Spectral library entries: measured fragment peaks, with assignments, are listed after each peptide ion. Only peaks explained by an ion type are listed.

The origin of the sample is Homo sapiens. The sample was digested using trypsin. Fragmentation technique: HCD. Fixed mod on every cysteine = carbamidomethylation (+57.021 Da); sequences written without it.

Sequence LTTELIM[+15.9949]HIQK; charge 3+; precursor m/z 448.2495
101.0713:95 (immonium Q)
102.0552:164 (immonium E)
110.0714:216 (immonium H)
129.1021:999 (y1-H2O)
130.0862:351 (y1-NH3)
147.1126:324 (y1)
187.1439:373 (a2)
197.1282:583 (b2-H2O)
215.1383:433 (b2)
257.1605:118 (y2-H2O)
258.1435:148 (y2-NH3)
275.1706:141 (y2)
344.1812:100 (internal TEL)
388.2546:102 (y3)
398.1828:108 (internal IM[+15.9949]H)
505.2787:212 (y8-H2O(2+))
511.2694:111 (internal LIM[+15.9949]H)
525.3151:210 (y4)
608.3497:180 (y5-CH4SO)
672.3498:213 (y5)
721.4318:160 (y6-CH4SO)
785.4362:174 (y6)
834.5143:117 (y7-CH4SO)
Conf.: probable